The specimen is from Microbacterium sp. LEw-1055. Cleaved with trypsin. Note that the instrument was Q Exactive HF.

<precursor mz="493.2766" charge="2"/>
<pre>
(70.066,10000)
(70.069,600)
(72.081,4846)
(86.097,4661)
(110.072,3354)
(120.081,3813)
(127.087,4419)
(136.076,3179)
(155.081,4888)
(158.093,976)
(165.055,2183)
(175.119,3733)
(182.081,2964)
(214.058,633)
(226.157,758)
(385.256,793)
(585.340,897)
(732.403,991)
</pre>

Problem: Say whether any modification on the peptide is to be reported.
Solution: None.

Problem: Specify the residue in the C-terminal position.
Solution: Residue: arginine (R).

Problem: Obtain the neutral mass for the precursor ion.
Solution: 984.539 Da, where the mass equals 2 times (m/z − 1.00728).

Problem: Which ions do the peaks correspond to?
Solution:
y1	175.12
y3	385.26
y5	585.34
y6	732.40
b2	155.08
y1-NH3	158.09
a2	127.09
a3	226.16
immonium P	70.07
immonium V	72.08
immonium L/I	86.10
immonium F	120.08

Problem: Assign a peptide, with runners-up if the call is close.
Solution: GPVFAEPIR
Confidence: 0.99

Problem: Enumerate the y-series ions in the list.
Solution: y1, y3, y5 and y6.

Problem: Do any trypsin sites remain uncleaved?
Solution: Zero.

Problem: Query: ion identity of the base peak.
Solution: The peak at m/z 70.066 is assigned to immonium P, which represents the immonium ion of proline.